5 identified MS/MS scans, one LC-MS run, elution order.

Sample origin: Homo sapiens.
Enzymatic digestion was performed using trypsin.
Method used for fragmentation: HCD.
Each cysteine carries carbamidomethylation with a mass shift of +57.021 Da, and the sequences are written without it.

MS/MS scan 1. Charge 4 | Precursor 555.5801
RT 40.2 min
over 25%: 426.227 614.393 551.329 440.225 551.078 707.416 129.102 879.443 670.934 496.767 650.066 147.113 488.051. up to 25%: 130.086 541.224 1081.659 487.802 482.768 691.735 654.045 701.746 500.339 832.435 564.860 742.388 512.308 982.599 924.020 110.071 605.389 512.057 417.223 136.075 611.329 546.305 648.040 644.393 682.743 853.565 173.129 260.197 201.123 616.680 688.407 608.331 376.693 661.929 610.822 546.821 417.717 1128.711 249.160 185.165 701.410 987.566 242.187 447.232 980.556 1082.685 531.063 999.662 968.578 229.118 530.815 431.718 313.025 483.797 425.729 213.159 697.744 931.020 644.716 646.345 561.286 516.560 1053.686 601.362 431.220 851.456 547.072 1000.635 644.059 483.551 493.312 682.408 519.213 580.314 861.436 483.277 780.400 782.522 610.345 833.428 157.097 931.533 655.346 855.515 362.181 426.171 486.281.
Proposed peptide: VGDLRNSHIVEASIRAKLIK, probability 0.99
Modifications: none
Bonds covered: 13 of 19
Order taken from the database: L4-N6, S13-K17
Explained peaks:
mz,ion
147.11,y(1)
260.20,y(2)
999.66,y(9)
500.34,y(9)++
1128.71,y(10)
564.86,y(10)++
614.39,y(11)++
670.93,y(12)++
493.31,y(13)+++
650.07,y(17)+++
487.80,y(17)++++
688.41,y(18)+++
516.56,y(18)++++
707.42,y(19)+++
530.82,y(19)++++
157.10,b(2)
655.35,b(6)
742.39,b(7)
879.44,b(8)
440.23,b(8)++
496.77,b(9)++
546.31,b(10)++
610.82,b(11)++
646.35,b(12)++
924.02,b(17)++
980.56,b(18)++
654.05,b(18)+++
691.74,b(19)+++
130.09,y(1)-NH3
242.19,y(2)-H2O
605.39,y(11)-H2O++
661.93,y(12)-H2O++
861.44,b(8)-H2O
431.22,b(8)-H2O++
851.46,b(16)-NH3++
129.10,a(2)
551.08,prec-H2O++++
551.33,prec-NH3++++
173.13,int. SI-CO
185.17,int. IV-CO
201.12,int. SI
213.16,int. IV
229.12,int. DL
110.07,immonium H
488.05,y(17)++++ isotope
531.06,y(19)++++ isotope
611.33,b(11)++ isotope

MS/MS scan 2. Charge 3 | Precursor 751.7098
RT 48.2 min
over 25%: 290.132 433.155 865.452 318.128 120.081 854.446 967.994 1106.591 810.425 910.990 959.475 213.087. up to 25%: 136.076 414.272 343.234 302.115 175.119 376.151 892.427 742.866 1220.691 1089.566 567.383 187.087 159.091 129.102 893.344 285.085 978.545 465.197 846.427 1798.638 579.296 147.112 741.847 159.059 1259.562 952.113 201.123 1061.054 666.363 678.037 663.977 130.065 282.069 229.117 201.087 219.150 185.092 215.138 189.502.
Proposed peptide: MWDLSSNQAIQIAQHDAPVK selected as M+1, probability 0.90
Modifications: none
Bonds covered: 11 of 19
Order taken from the database: L4-S5, S6-I10, A13-Q14, H15-D16, P18-V19
Explained peaks:
mz,ion
147.11,y(1)
343.23,y(3)
414.27,y(4)
666.36,y(6)
865.45,y(8)
978.55,y(9)
1106.59,y(10)
810.43,y(15)++
967.99,y(18)++
1061.05,y(19)++
318.13,b(2)
433.16,b(3)
129.10,y(1)-H2O
1089.57,y(10)-NH3
959.48,y(18)-NH3++
290.13,a(2)
201.12,int. LS
229.12,int. DL
302.12,int. WD
159.09,immonium W

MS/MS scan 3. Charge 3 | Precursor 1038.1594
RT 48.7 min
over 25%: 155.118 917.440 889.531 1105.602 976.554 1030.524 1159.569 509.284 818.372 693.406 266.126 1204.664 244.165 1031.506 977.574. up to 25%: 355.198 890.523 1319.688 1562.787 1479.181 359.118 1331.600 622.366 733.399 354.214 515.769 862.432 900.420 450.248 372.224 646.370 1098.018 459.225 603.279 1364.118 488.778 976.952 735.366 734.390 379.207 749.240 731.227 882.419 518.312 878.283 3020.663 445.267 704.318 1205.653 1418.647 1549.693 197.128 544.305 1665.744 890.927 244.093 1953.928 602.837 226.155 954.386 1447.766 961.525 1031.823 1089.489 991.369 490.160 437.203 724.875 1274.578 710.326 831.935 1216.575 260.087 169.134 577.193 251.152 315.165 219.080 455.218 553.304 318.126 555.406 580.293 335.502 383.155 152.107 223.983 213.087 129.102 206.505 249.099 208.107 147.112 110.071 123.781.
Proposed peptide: [Acetyl]-LTESMTNVLEGDSMDQDVESPVAIHQPK, probability 0.90
Modifications: acetylation on the N-terminus
Bonds covered: 19 of 27
Order taken from the database: T2-E3, S4-V8, G11-D12, S13-M14, P21-V22
Explained peaks:
mz,ion
147.11,y(1)
244.17,y(2)
372.22,y(3)
509.28,y(4)
622.37,y(5)
693.41,y(6)
889.53,y(8)
445.27,y(8)++
976.55,y(9)
488.78,y(9)++
1105.60,y(10)
553.30,y(10)++
1204.66,y(11)
602.84,y(11)++
1319.69,y(12)
1447.77,y(13)
1562.79,y(14)
890.93,y(16)++
976.95,y(18)++
1098.02,y(20)++
1364.12,y(25)++
1479.18,y(27)++
1031.51,b(9)
129.10,y(1)-H2O
226.16,y(2)-H2O
354.21,y(3)-H2O
355.20,y(3)-NH3
544.31,y(10)-H2O++
882.42,y(16)-NH3++
1089.49,y(20)-NH3++
455.22,b(4)-H2O
900.42,b(8)-H2O
169.13,int. PV-CO
197.13,int. PV
219.08,int. SM
244.09,int. DQ
251.15,int. IH
260.09,int. GDS
266.13,int. HQ
315.17,int. TNV
359.12,int. DQD
379.21,int. IHQ
450.25,int. AIHQ
490.16,int. MDQD
518.31,int. PVAIH
646.37,int. PVAIHQ
110.07,immonium H

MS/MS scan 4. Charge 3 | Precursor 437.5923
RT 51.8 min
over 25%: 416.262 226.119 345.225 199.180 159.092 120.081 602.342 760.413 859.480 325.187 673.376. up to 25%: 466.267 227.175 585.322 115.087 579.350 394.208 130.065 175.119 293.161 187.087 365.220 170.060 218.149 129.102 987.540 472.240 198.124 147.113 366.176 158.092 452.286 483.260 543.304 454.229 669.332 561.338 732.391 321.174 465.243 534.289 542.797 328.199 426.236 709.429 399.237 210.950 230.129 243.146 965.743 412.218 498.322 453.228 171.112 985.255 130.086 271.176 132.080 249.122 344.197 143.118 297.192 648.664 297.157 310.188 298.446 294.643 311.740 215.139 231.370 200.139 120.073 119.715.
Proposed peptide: LLPQVSAWAGLR, probability 0.99
Modifications: none
Bonds covered: 9 of 11
Order taken from the database: G10-L11
Explained peaks:
mz,ion
175.12,y(1)
345.23,y(3)
416.26,y(4)
602.34,y(5)
673.38,y(6)
760.41,y(7)
859.48,y(8)
987.54,y(9)
542.80,y(10)++
227.18,b(2)
452.29,b(4)
709.43,b(7)
158.09,y(1)-NH3
271.18,y(2)-NH3
328.20,y(3)-NH3
399.24,y(4)-NH3
585.32,y(5)-NH3
293.16,y(5)-NH3++
534.29,y(10)-NH3++
199.18,a(2)
143.12,int. GL-CO
171.11,int. GL
198.12,int. PQ-CO
226.12,int. PQ
325.19,int. PQV
412.22,int. PQVS
483.26,int. PQVSA
669.33,int. PQVSAW
159.09,immonium W
543.30,y(10)++ isotope

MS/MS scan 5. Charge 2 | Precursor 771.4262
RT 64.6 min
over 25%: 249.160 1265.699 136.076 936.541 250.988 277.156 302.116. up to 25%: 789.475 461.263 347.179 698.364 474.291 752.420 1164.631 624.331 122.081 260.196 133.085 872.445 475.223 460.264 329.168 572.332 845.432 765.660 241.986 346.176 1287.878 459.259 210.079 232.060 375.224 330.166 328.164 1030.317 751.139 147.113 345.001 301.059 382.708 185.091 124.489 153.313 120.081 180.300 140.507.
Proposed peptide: YLTDIFTTLVDLK, probability 0.99
Modifications: none
Bonds covered: 7 of 12
Order taken from the database: Y1-L2, T3-I5, T7-L9
Explained peaks:
mz,ion
147.11,y(1)
260.20,y(2)
375.22,y(3)
474.29,y(4)
789.48,y(7)
936.54,y(8)
1265.70,y(11)
277.16,b(2)
460.26,y(8)-NH3++
475.22,b(4)-H2O
249.16,a(2)
330.17,int. LTD
120.08,immonium F
136.08,immonium Y